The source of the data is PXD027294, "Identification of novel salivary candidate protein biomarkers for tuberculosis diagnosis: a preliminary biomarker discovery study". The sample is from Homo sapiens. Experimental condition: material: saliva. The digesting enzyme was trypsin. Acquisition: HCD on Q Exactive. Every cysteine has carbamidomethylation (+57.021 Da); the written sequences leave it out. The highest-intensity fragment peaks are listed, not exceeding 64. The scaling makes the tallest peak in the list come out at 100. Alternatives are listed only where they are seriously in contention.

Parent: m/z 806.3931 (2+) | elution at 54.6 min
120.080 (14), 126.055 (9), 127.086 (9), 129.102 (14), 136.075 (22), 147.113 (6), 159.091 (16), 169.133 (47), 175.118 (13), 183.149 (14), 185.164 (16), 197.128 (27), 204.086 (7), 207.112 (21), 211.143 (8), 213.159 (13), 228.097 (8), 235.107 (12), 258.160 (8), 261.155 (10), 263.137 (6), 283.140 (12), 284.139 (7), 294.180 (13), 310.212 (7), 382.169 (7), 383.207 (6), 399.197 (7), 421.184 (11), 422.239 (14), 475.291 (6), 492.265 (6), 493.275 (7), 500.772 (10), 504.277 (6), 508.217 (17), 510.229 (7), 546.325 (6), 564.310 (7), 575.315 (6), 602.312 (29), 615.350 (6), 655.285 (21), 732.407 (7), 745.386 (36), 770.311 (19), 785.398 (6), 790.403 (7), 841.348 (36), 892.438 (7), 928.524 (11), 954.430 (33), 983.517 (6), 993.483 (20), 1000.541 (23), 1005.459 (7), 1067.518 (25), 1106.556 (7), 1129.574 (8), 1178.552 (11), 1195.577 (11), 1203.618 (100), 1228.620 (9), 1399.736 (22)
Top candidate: SGTK[Carbamyl]QLLADFSCNK (fairly high, 90%)
PTMs: carbamylation on K4; Formula: C67H110N20O24S; Precursor error: -0.4 ppm; Share of listed intensity explained: 26%; Species: Homo sapiens; Precursor neutral mass: 1610.772 Da; Residues the ladder does not order: S1-K4
Ion assignments:
immonium F: 120.080
y_1-H2O: 129.102
y_1: 147.113
b_3-H2O: 228.097
y_2: 261.155
b_4-H2O: 399.197
y_3: 421.184
y_4: 508.217
y_5: 655.285
y_6: 770.311
y_7: 841.348
y_8: 954.430
y_9: 1067.518
y_10-NH3: 1178.552
y_10: 1195.577